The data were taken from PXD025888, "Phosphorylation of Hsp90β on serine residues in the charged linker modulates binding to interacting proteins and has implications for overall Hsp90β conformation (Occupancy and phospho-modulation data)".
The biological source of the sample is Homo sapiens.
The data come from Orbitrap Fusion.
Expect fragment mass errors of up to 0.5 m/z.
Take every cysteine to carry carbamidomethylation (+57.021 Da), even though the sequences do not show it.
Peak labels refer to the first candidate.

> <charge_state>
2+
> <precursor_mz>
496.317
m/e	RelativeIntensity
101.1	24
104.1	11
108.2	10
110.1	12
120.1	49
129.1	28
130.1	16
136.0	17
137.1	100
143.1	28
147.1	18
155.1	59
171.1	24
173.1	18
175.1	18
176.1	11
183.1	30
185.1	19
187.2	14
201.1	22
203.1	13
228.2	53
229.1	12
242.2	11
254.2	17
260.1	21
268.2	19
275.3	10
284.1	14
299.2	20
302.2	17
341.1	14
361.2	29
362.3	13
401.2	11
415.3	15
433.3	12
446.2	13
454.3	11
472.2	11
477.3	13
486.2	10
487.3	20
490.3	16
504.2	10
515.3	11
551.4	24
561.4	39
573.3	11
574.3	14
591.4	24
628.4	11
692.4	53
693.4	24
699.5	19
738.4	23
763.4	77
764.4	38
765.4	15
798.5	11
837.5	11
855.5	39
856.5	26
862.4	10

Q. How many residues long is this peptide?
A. The peptide is 9 residues long.

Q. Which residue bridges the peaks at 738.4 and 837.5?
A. The distance between the peaks is 99.1, which fits the residue mass of valine (V), 99.1.

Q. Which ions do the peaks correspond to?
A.
120.1,imm F
137.1,y1-H2O
155.1,y1
254.2,y2
401.2,y3
477.3,b5
487.3,parent-H2O++
515.3,y4
573.3,b6-H2O
591.4,b6
628.4,y5
699.5,y6
738.4,b7
798.5,y7
837.5,b8
855.5,y8
856.5,y8 M+1

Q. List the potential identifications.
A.
1. K(+8.01)GVAINFVK(+8.01)	0.99

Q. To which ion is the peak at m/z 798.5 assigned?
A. The m/z 798.5 peak is y7, meaning the last 7 residues (VAINFVK), charge 1+.